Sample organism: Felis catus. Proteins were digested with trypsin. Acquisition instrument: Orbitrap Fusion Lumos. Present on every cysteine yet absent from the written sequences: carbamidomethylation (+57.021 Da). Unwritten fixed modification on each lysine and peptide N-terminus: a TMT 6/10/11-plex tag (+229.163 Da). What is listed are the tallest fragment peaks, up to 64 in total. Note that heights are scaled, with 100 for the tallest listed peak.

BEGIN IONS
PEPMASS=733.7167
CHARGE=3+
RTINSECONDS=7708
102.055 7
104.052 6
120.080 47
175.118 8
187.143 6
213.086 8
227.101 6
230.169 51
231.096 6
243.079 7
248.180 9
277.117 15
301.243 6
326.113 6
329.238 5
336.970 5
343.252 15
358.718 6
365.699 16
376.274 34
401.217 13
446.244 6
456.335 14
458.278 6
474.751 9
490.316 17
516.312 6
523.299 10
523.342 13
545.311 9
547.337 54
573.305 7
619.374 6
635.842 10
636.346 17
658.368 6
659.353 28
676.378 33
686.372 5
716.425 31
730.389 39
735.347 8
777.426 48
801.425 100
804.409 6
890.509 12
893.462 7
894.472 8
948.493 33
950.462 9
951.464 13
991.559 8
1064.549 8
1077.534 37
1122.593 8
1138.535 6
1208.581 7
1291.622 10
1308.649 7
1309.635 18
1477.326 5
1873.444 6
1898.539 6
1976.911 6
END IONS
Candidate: ESVNAAFEMTLTEGNK
Assignment confidence: 99%
Lower-ranked matches: nothing close
Modifications: only the fixed ones
Molecular formula: C89[13C]8H157N21[15N]2O32S
Backbone bonds with an ion: 14 of 15
Protein's organism: Felis catus
Observed mass: 2198.128 Da
Order not shown by the fragments: E1-S2
Assigned peaks:
b6 801.425
y3 547.337
whole tag 230.169
y5 777.426
immonium F 120.080
b5 730.389
b8 1077.534
y1 376.274
y4 676.378
b7 948.493
b4 659.353
b10 1309.635
y2 490.316
int. FE 277.117
y6 890.509
b10-H2O 1291.622
b3 545.311
y8 1122.593
int. TE-H2O 213.086
y7 991.559
b9 1208.581
immonium E 102.055
b2 446.244
int. TE 231.096
y4-H2O 658.368
immonium M 104.052